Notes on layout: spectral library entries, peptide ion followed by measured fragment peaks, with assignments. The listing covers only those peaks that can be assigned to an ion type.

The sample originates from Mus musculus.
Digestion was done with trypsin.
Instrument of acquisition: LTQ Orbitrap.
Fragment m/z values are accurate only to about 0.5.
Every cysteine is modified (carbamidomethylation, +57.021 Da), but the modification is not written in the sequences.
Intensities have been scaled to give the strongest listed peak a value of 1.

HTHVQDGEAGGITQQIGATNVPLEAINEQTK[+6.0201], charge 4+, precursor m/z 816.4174
-----
511.34[0.05] (y4)
601.80[0.25] (b12^2)
625.31[0.15] (y5)
705.87[0.93] (b21^3)
716.42[0.16] (b14^2)
780.41[0.22] (b15^2)
836.64[0.36] (b16^2 or b25-H2O^3)
865.34[0.11] (b17^2)
901.01[0.13] (b18^2)
1008.43[0.28] (b20^2)
1057.83[1.00] (b21^2)
1148.36[0.41] (y10)
1263.13[0.22] (b25^2)
-----
Probability correct: 0.99